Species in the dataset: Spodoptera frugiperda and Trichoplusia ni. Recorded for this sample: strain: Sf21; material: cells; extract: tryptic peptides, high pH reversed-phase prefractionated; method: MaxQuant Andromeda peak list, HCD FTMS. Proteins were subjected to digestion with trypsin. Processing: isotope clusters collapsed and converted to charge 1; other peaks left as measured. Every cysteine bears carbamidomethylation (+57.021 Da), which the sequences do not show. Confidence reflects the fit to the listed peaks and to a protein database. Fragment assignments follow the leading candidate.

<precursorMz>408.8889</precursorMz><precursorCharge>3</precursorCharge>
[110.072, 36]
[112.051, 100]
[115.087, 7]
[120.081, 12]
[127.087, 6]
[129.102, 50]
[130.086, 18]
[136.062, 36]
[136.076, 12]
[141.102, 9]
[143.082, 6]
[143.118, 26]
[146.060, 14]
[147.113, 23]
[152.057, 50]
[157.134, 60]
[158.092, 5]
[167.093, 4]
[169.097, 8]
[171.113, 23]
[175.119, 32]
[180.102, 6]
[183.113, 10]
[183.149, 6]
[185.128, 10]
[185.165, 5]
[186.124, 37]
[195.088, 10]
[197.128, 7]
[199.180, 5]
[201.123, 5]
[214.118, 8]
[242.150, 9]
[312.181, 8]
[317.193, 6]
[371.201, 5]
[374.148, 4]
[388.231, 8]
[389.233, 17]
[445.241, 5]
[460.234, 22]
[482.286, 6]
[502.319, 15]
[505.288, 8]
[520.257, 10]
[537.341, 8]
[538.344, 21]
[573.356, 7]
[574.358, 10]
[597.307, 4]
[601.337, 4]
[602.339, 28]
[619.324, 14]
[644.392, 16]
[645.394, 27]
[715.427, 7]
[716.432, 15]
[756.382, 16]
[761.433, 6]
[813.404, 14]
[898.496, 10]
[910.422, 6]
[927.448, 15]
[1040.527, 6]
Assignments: 110.072 (immonium H); 129.102 (y1-H2O); 130.086 (y1-NH3); 147.113 (y1); 157.134 (a2); 185.128 (b2); 374.148 (int(VNC)); 520.257 (y4); 619.324 (y5); 756.382 (y6); 813.404 (y7); 910.422 (y8-NH3); 927.448 (y8); 1040.527 (y9)
Proposed peptides:
- AIINGHVNCVK: near certain, 99%
Mods: only the fixed ones
Chemical formula: C52H89N17O15S
Theoretical neutral mass: 1223.6445 Da
Cleavages seen: 7 of 10
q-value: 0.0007
Neutral mass: 1223.645 Da
Order not shown by the fragments: A1-I2, N8-V10